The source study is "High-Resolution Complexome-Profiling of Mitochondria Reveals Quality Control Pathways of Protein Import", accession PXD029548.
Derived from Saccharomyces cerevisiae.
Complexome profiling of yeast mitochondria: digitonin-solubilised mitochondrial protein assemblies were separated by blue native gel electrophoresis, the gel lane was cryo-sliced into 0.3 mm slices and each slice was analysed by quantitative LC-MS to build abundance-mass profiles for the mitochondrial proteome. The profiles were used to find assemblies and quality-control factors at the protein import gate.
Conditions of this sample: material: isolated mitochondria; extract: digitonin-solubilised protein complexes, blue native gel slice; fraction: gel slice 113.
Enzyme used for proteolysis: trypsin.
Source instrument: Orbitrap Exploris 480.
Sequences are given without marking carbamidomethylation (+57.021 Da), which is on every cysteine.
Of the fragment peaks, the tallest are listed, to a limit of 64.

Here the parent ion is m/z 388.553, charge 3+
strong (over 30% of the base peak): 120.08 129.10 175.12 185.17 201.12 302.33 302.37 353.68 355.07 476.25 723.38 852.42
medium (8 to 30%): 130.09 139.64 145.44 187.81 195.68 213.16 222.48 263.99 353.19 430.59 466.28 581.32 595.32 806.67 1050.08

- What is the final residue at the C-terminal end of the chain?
  It is arginine (R).

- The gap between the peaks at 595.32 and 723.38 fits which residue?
  The match is glutamine (Q): gap 128.06, residue mass 128.06.

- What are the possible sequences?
  VLVEQEKYR (99%)

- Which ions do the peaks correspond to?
  175.12: y1
466.28: y3
595.32: y4
723.38: y5
852.42: y6
476.25: y7^2
213.16: b2
353.19: y5-H2O^2
353.68: y5-NH3^2
185.17: a2

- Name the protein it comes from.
  Protein EMP47 (EMP47, P43555), residues 386 to 394.

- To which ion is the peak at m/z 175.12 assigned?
  What appears at m/z 175.12 is y1, namely the last residue (R), charge 1+.

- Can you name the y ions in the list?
  y1, y3, y4, y5, y6 and y7.